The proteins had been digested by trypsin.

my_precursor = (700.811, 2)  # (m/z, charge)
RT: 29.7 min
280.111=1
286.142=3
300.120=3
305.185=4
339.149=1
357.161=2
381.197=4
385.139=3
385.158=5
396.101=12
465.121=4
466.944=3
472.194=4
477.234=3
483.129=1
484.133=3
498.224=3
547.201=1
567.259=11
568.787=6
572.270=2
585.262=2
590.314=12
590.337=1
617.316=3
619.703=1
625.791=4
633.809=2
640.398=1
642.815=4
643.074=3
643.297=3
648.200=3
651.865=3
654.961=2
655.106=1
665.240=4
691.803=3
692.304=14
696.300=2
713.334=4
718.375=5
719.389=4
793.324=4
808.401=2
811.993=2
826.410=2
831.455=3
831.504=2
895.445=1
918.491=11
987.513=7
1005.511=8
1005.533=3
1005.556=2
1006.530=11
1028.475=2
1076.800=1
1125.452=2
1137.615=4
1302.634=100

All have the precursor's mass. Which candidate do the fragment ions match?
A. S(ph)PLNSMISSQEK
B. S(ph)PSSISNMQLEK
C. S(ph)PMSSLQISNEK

C; S(ph)PMSSLQISNEK.

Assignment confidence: 0.99
Peak identities:
| m/z | ion |
|---|---|
| 385.158 | b4-H3PO4 |
| 396.101 | b3 |
| 465.121 | b4-H2O |
| 472.194 | b5-H3PO4 |
| 477.234 | y4 |
| 483.129 | b4 |
| 568.787 | y10++ |
| 585.262 | b6-H3PO4 |
| 590.314 | y5 |
| 617.316 | y11++ |
| 665.240 | b6-H2O |
| 691.803 | precursor-H2O++ |
| 692.304 | precursor-NH3++ |
| 713.334 | b7-H3PO4 |
| 718.375 | y6 |
| 826.410 | b8-H3PO4 |
| 831.455 | y7 |
| 918.491 | y8 |
| 987.513 | y9-H2O |
| 1005.511 | y9 |
| 1125.452 | b10 |